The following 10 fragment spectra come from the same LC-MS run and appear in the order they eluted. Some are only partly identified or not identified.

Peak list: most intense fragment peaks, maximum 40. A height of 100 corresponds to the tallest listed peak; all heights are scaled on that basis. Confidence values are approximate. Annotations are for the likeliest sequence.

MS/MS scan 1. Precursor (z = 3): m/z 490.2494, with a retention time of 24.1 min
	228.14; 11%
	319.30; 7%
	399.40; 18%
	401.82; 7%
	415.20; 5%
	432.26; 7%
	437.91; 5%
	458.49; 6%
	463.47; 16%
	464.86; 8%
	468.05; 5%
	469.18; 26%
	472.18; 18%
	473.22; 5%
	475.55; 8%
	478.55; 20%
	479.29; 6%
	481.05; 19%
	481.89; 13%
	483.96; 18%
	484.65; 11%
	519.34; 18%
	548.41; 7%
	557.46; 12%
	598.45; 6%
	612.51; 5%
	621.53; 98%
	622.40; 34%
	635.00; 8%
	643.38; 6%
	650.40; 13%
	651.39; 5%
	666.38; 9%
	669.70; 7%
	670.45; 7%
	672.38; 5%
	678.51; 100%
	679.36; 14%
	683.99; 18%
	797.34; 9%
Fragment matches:
y12++: 678.51
y11++: 621.53
y5: 519.34
y7++: 399.40
y6: 650.40
y10++: 557.46
b2: 228.14
y7: 797.34
y8++: 464.86
y4: 432.26
y3: 319.30
b6: 672.38
y6 M+1: 651.39
Likeliest peptide: LNKQGMM[Oxidation]MSIATK, weak; alternatively LNKQGMMM[Oxidation]SIATK, weak
These differ only in where the modification sits.

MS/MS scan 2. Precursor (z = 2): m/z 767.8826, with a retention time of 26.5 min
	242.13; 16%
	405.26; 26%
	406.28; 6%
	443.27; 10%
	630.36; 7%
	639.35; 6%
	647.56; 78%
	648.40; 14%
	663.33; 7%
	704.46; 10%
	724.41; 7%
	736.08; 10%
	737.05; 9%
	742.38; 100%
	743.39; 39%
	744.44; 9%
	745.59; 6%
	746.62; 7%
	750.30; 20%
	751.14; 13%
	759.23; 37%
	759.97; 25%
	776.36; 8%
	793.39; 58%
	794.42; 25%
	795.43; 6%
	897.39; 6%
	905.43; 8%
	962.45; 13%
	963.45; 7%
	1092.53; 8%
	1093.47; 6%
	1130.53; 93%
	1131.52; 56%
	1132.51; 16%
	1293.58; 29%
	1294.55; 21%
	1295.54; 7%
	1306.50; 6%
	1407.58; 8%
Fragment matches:
y7: 742.38
y11: 1130.53
y12++: 647.56
b7: 793.39
y11 M+1: 1131.52
y7 M+1: 743.39
parent-H2O++: 759.23
y12: 1293.58
b3: 405.26
b7 M+1: 794.42
y12 M+1: 1294.55
b2: 242.13
y9: 962.45
y4: 443.27
b10: 1092.53
y8: 905.43
b7-NH3: 776.36
y9 M+1: 963.45
b6: 630.36
y7-H2O: 724.41
b10 M+1: 1093.47
b3 M+1: 406.28
Likeliest peptide: LQYPAGYPSDKE[Dehydrated]GK, very weak

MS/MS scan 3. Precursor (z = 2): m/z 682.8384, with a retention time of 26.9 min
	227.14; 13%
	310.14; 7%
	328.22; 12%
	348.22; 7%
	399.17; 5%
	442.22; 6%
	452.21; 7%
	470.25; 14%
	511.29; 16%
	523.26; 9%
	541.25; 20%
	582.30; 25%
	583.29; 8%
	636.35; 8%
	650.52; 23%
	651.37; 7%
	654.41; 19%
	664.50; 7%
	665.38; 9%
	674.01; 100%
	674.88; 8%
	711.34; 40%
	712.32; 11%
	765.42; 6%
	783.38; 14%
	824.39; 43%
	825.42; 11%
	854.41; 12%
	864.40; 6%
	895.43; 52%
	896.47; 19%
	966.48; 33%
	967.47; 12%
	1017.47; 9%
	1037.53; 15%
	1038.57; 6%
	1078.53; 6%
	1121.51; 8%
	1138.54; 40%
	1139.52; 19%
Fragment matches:
parent-H2O++: 674.01
y8: 895.43
y7: 824.39
y11: 1138.54
y6: 711.34
y9: 966.48
y5: 582.30
b6: 541.25
y11 M+1: 1139.52
b7: 654.41
y8 M+1: 896.47
y4: 511.29
y10: 1037.53
b8: 783.38
b5: 470.25
b2: 227.14
y9 M+1: 967.47
b3: 328.22
b9: 854.41
y6 M+1: 712.32
y7 M+1: 825.42
b10: 1017.47
b6-H2O: 523.26
y11-NH3: 1121.51
y5 M+1: 583.29
b7-H2O: 636.35
b5-H2O: 452.21
b3-H2O: 310.14
y3: 348.22
a5: 442.22
b8-H2O: 765.42
y10 M+1: 1038.57
b4: 399.17
Likeliest peptide: PETAAALEAYNSK, very strong
Error: +0.2 ppm | Explained intensity: 90% | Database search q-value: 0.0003

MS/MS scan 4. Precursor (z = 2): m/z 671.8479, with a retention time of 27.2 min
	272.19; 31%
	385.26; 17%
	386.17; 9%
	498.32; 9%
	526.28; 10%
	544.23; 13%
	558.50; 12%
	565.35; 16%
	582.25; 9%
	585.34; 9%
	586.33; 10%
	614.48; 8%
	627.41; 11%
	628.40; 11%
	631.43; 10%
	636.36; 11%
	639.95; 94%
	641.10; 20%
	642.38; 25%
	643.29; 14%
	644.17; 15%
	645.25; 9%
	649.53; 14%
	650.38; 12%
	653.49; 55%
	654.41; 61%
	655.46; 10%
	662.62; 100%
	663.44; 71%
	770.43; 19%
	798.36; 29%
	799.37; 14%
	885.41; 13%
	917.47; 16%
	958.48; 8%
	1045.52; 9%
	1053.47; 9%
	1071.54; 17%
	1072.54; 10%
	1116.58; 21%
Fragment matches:
parent-H2O++: 662.62
y2: 272.19
y6: 642.38
y10: 1116.58
y7: 770.43
y3: 385.26
b10: 1071.54
y8: 917.47
y6 M+1: 643.29
b10 M+1: 1072.54
y5: 585.34
y9: 1045.52
b10-H2O: 1053.47
y4: 498.32
b9: 958.48
Likeliest peptide: PEAQM[Oxidation]QGSLLPR, strong
Error: +7.6 ppm | Explained intensity: 36% | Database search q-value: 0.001

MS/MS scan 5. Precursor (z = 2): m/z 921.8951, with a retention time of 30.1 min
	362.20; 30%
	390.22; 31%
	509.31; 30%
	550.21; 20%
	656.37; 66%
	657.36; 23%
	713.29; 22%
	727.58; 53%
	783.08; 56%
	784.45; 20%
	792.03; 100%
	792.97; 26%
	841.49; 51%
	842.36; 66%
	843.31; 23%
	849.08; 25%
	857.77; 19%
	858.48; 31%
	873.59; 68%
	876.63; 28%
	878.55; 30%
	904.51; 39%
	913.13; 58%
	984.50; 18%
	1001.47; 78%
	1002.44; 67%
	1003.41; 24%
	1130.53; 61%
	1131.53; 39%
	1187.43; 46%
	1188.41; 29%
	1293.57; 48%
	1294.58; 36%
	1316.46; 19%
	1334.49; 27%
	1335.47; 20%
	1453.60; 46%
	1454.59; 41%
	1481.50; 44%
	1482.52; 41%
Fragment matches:
y12++: 792.03
y8: 1001.47
y13++: 873.59
y5: 656.37
b6: 842.36
y9: 1130.53
parent-H2O++: 913.13
y11++: 727.58
y7: 841.49
y10: 1293.57
b9: 1187.43
y11: 1453.60
b11: 1481.50
y11 M+1: 1454.59
b11 M+1: 1482.52
y9 M+1: 1131.53
y10 M+1: 1294.58
b3: 390.22
y3 or a3: 362.20
y4: 509.31
b9 M+1: 1188.41
b10: 1334.49
b13++: 849.08
b6 M+1: 843.31
y5 M+1: 657.36
b5: 713.29
b4: 550.21
y6: 784.45
b10 M+1: 1335.47
b10-H2O: 1316.46
y8-NH3: 984.50
Likeliest peptide: PYEC[Carbamidomethyl]YEC[Carbamidomethyl]GKFFSQK, very strong
Error: +0.2 ppm | Explained intensity: 80% | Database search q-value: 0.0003

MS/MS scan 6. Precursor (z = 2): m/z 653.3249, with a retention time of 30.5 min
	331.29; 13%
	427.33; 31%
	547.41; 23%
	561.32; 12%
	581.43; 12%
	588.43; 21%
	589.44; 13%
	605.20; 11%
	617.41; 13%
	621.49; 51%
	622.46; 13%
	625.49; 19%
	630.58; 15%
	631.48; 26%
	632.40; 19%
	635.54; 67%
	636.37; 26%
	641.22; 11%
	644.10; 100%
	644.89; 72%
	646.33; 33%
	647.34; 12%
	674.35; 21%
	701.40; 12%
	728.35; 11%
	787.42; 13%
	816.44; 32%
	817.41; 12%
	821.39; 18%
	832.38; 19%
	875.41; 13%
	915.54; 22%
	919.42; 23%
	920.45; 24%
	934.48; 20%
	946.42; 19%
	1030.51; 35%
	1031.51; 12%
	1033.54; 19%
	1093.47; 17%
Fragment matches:
parent-H2O++: 644.10
y10: 1030.51
y8: 816.44
y9: 915.54
y6: 588.43
b7-H2O: 787.42
y3: 331.29
y10 M+1: 1031.51
y8 M+1: 817.41
y7: 701.40
b5: 605.20
Likeliest peptide: M[Oxidation]QDVDLSLGSPK, very strong
Error: +5.4 ppm | Explained intensity: 29% | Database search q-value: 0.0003

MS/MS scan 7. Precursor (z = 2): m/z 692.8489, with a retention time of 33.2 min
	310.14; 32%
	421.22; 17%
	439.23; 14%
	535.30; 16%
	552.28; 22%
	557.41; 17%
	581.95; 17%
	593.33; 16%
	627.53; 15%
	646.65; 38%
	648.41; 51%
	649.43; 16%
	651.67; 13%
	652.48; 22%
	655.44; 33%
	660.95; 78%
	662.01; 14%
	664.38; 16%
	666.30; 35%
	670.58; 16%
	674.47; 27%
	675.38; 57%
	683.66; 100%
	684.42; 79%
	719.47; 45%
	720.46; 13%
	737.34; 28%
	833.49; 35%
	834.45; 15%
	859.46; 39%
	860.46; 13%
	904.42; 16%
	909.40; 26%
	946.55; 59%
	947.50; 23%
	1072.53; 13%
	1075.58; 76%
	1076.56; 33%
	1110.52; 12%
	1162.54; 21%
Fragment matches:
parent-H2O++: 683.66
b10: 1075.58
b9: 946.55
b6: 648.41
b7: 719.47
y6: 666.30
b8: 833.49
b12++: 655.44
b10 M+1: 1076.56
y3: 310.14
y7: 737.34
b9 M+1: 947.50
y5: 552.28
b11: 1162.54
y4-H2O: 421.22
b11++: 581.95
b6 M+1: 649.43
y9-NH3: 904.42
b5: 535.30
b8 M+1: 834.45
y12-H2O++: 627.53
y4: 439.23
b7 M+1: 720.46
Likeliest peptide: LVHNALANLESM[Oxidation]G, very strong
Error: +1.2 ppm | Explained intensity: 60% | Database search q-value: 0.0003

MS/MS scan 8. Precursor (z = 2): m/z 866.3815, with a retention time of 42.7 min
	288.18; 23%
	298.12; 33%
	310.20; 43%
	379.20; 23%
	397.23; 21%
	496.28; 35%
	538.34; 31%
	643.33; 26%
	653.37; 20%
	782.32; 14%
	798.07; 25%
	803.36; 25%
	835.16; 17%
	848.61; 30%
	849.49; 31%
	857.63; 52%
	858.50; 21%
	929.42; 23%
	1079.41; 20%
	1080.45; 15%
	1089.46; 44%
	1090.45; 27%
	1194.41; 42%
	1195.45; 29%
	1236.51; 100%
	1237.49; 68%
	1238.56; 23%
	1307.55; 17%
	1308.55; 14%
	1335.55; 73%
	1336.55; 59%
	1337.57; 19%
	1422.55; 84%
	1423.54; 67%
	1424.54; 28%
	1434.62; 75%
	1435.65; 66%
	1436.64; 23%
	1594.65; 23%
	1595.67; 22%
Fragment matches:
b12: 1422.55
b12 M+1: 1423.54
parent-H2O++: 857.63
y2: 310.20
b10: 1194.41
y4: 538.34
b10 M+1: 1195.45
b7: 803.36
y13++: 798.07
y7: 929.42
y13: 1594.65
y13 M+1: 1595.67
b9: 1079.41
y5: 653.37
b11: 1307.55
b9 M+1: 1080.45
b11 M+1: 1308.55
y6: 782.32
Likeliest peptide: HCVVFNCFEDLDYK, very strong
Error: +3.0 ppm | Explained intensity: 40%

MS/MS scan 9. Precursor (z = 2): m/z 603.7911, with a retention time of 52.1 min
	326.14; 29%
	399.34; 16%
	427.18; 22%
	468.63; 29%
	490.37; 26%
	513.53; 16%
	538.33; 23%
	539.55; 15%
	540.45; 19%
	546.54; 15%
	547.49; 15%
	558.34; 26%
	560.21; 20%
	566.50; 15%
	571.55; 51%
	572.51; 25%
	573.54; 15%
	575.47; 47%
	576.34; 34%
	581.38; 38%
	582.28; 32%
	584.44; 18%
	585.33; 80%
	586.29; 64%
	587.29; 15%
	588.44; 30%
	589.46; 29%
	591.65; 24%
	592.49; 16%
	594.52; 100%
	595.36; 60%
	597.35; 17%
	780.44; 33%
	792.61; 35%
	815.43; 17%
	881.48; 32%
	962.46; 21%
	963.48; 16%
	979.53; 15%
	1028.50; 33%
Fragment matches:
parent-H2O++: 594.52
b8: 1028.50
b6: 780.44
b7: 881.48
y2: 326.14
y8++: 538.33
y3: 427.18
y7: 962.46
y6: 815.43
y7 M+1: 963.48
y6-H2O++: 399.34
Likeliest peptide: MLM[Oxidation]KFLTFC[Carbamidomethyl], strong
Error: +2.4 ppm | Explained intensity: 29% | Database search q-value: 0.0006

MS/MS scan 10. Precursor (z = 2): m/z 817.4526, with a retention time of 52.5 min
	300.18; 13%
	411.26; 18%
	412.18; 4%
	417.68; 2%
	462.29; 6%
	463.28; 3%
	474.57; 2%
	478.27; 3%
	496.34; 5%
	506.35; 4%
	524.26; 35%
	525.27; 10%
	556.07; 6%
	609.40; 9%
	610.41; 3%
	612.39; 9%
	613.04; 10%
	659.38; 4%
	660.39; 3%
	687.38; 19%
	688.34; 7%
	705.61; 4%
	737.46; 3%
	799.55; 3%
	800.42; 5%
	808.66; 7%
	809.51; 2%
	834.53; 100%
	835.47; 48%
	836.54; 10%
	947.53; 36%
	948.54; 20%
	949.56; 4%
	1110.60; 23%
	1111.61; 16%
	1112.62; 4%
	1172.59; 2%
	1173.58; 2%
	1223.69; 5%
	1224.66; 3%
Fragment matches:
y7: 834.53
y7 M+1: 835.47
y8: 947.53
b5: 524.26
y9: 1110.60
y8 M+1: 948.54
b6: 687.38
b4: 411.26
y9 M+1: 1111.61
b5 M+1: 525.27
y5: 609.40
y10++: 612.39
b6 M+1: 688.34
parent-H2O++: 808.66
y4: 462.29
y9++: 556.07
a5: 496.34
y10: 1223.69
b7: 800.42
a6: 659.38
y12++: 705.61
b4 M+1: 412.18
b5-H2O: 506.35
y6: 737.46
y10 M+1: 1224.66
y5 M+1: 610.41
y4 M+1: 463.28
b10: 1172.59
y7++: 417.68
b10 M+1: 1173.58
Likeliest peptide: E[Dehydrated]IGELYLPKFSISR, moderate; alternatively EIGE[Dehydrated]LYLPKFSISR, very weak
These differ only in where the modification sits.

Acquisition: Recorded for this sample: run type: standard; material: synthetic tryptic peptide pool. Note that the data were acquired on Orbitrap Fusion ETD with CID fragmentation. MS2 resolution: low (0.5 m/z tolerance). Origin: chemical peptide synthesis.